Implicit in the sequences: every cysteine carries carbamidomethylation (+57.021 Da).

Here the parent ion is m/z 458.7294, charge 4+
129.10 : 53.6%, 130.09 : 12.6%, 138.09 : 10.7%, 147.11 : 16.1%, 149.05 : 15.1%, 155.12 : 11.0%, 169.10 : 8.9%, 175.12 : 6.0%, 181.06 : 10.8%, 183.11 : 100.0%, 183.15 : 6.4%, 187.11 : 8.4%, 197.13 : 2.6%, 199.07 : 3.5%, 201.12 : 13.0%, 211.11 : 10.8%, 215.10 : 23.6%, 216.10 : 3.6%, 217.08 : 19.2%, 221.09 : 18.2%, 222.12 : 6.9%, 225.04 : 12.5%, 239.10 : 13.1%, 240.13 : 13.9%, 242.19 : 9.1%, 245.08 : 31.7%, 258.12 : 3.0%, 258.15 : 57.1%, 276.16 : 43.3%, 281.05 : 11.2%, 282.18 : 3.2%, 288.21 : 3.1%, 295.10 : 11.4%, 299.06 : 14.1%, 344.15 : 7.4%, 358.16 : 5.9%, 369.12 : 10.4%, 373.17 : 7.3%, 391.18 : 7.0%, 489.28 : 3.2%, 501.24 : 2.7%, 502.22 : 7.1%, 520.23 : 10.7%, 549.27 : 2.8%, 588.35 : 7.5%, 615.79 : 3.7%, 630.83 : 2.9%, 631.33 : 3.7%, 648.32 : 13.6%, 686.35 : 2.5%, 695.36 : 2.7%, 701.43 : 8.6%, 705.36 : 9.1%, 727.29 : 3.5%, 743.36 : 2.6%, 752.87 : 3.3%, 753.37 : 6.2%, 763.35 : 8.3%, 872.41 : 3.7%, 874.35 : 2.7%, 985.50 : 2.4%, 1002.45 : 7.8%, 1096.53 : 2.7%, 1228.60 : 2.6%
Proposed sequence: EVVDELKQQN[Deamidated]KEDEK 95%
Mods: deamidation on N10 | Molecular formula: C76H126N20O32 | Calculated mass: 1830.8847 Da | Error: +2.1 ppm | Protein: EPM2A-interacting protein 1 (EPM2AIP1, Q7L775) | Observed mass: 1830.888 Da | Residues the ladder does not order: E1-V3, L6-Q9
Peak identities: y1+ 147.11; y2+ 276.16; y3+ 391.18; y4+ 520.23; y5+ 648.32; y6+ 763.35; y10++ 630.83; y11++ 695.36; y12++ 752.87; y1-H2O+ 129.10; y1-NH3+ 130.09; y2-H2O+ 258.15; y3-H2O+ 373.17; y4-H2O+ 502.22; y8-NH3+ 1002.45; y8-H2O++ 501.24; y11-H2O++ 686.35; b2-H2O+ 211.11; a2+ 201.12; internal VDE 344.15; internal DEL 358.16; y10++ iso1 631.33

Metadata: Source species: Homo sapiens. Protein cleavage by trypsin. Tandem mass spectra were obtained by HCD.